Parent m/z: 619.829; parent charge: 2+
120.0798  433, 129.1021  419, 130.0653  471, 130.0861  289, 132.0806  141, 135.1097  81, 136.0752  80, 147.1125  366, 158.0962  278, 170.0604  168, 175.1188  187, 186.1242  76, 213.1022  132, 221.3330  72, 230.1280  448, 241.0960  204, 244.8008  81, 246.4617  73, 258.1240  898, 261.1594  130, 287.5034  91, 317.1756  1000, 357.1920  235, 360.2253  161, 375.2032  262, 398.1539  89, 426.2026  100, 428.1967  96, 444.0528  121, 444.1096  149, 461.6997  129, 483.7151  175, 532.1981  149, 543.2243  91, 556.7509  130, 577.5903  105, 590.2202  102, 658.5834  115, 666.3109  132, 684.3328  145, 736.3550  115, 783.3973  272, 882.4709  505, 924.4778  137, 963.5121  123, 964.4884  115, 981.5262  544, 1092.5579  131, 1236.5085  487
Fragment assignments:
m/z 147.1125: y1
m/z 684.3328: y6
m/z 783.3973: y7
m/z 882.4709: y8
m/z 981.5262: y9
m/z 258.1240: b2
m/z 357.1920: b3
m/z 1092.5579: b10
m/z 129.1021: y1-H2O
m/z 130.0861: y1-NH3
m/z 666.3109: y6-H2O
m/z 963.5121: y9-H2O
m/z 964.4884: y9-NH3
m/z 230.1280: a2
Match: WAVVVASDNKK and a sodium ion in place of a proton (+21.982 Da), position not fixed by the fragments
Confidence: 90%
Measured neutral mass: 1237.643 Da

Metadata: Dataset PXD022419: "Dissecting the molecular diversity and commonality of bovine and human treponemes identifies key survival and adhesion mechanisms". Conditions of this sample: material: cell pellet. Enzyme used for proteolysis: trypsin. Measured on Q Exactive.